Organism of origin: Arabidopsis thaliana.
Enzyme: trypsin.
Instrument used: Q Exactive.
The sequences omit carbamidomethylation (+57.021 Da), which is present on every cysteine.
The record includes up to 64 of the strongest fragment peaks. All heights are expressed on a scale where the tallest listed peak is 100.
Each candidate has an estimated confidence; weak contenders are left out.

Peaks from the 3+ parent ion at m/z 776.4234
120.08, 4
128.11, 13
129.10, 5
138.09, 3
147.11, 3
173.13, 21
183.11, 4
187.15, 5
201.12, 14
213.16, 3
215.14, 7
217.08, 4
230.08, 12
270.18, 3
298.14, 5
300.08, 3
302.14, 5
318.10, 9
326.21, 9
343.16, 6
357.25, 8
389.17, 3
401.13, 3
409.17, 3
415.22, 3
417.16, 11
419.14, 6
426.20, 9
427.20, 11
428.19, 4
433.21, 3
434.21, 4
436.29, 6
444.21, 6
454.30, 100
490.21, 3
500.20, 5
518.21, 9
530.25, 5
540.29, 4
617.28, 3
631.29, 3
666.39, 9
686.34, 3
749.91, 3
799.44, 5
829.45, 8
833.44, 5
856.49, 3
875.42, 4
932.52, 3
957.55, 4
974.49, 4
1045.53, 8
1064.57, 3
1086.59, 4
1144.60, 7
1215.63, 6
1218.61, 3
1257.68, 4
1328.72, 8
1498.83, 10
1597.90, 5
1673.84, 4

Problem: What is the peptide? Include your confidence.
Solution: VTDSDVIVGILEEKYPDPPLK (prob. 99%)

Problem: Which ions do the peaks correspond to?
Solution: {"y1-18": 129.10, "y1": 147.11, "a2": 173.13, "b2-18": 183.11, "b2": 201.12, "internal VI": 213.16, "internal TD": 217.08, "internal IVG": 270.18, "b3-18": 298.14, "internal DSD-18": 300.08, "internal SDV": 302.14, "internal DSD": 318.10, "y3": 357.25, "internal SDVI": 415.22, "internal DSDV": 417.16, "internal TDSD": 419.14, "y4-18": 436.29, "y4": 454.30, "a5": 490.21, "b5-18": 500.20, "b5": 518.21, "b6": 617.28, "y6": 666.39, "b14^2+": 749.91, "y14^2+": 799.44, "y7": 829.45, "y8": 957.55, "y9": 1086.59, "y10": 1215.63, "y11": 1328.72, "y14": 1597.90}

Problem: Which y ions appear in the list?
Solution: y1, y3, y4, y6, y7, y8, y9, y10, y11 and y14.

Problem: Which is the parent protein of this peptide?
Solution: Glutathione S-transferase DHAR1, mitochondrial (DHAR1, Q9FWR4), residues 70 to 90.

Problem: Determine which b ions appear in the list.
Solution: b2, b5, b6 and b14.

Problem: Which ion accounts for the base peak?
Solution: mz=454.30; ion=y4; description=the last 4 residues (PPLK), charge 1+